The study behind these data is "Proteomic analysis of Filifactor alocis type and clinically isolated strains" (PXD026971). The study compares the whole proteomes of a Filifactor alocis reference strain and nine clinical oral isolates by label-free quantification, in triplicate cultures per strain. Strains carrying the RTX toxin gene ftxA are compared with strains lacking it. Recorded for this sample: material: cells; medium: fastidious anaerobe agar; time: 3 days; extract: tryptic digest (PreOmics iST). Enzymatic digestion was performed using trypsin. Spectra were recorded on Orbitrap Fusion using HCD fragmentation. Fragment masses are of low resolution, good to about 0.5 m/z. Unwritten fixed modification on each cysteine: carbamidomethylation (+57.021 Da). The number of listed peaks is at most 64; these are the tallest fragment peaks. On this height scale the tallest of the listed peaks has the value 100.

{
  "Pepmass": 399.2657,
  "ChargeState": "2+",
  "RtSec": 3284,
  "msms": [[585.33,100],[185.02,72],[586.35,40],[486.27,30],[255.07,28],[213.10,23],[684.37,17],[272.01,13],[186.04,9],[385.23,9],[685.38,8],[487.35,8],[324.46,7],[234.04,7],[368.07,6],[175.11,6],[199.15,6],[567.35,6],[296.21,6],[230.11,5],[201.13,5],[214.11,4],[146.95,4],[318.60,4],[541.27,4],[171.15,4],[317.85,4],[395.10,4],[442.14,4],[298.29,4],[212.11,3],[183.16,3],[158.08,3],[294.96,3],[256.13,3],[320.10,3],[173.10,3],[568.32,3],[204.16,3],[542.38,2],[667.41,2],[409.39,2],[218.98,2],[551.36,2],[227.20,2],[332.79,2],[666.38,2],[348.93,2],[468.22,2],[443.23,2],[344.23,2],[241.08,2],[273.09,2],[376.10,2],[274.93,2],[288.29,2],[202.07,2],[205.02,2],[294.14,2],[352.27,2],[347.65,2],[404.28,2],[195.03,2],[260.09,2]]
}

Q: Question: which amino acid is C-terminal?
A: Arginine (R)

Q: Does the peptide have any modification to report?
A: None.

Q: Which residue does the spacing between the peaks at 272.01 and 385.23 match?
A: Gap 113.22: leucine or isoleucine (L/I), residue mass 113.08.

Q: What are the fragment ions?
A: 158.08 y1-NH3 | 175.11 y1 | 185.02 a2 | 213.10 b2 | 255.07 y2-NH3 | 272.01 y2 | 294.14 b3-H2O | 385.23 y3 | 468.22 y4-H2O | 486.27 y4 | 487.35 y4 13C | 567.35 y5-H2O | 585.33 y5 | 586.35 y5 13C | 666.38 y6-H2O | 667.41 y6-NH3 | 684.37 y6 | 685.38 y6 13C

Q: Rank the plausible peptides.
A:
1. IVVTLPR 0.99